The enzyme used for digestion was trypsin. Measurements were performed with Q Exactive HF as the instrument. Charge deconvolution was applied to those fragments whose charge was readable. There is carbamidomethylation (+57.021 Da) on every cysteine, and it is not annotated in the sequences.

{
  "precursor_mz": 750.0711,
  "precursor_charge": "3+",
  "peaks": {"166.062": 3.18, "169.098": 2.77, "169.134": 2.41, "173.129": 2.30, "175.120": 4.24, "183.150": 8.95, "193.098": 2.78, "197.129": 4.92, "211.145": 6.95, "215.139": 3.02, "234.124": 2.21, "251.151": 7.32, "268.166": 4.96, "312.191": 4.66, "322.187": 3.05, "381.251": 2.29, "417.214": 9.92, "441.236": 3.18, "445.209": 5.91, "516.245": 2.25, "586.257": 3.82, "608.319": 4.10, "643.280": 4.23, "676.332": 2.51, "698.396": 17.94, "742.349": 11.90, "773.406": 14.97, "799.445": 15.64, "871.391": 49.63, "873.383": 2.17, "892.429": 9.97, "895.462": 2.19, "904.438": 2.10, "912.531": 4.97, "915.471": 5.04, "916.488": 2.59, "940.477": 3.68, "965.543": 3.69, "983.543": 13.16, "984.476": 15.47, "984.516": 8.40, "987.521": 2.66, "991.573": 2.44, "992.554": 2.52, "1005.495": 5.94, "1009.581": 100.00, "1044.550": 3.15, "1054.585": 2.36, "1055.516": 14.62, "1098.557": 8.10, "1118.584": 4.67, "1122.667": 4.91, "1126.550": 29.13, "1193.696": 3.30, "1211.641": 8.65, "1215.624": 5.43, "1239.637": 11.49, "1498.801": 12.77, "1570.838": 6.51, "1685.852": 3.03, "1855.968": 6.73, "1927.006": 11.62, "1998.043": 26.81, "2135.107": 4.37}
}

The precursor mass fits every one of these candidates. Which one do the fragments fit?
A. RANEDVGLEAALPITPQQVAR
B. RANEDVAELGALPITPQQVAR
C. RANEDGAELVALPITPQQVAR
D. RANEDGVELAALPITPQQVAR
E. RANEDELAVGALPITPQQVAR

Which one? D, RANEDGVELAALPITPQQVAR. In terms of matched b and y ions, the counts are 13 for A, 11 for B, 12 for C, 15 for D and 11 for E.

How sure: very high
Ions assigned:
175.120,y1
183.150,int. LP-CO
197.129,int. IT-H2O
211.145,int. LP
215.139,int. IT
312.191,int. PIT
586.257,b5
643.280,b6
698.396,y6
742.349,b7
799.445,y7
871.391,b8
912.531,y8
984.476,b9
991.573,y9-H2O
992.554,y9-NH3
1009.581,y9
1055.516,b10
1098.557,a11
1122.667,y10
1126.550,b11
1193.696,y11
1211.641,a12
1239.637,b12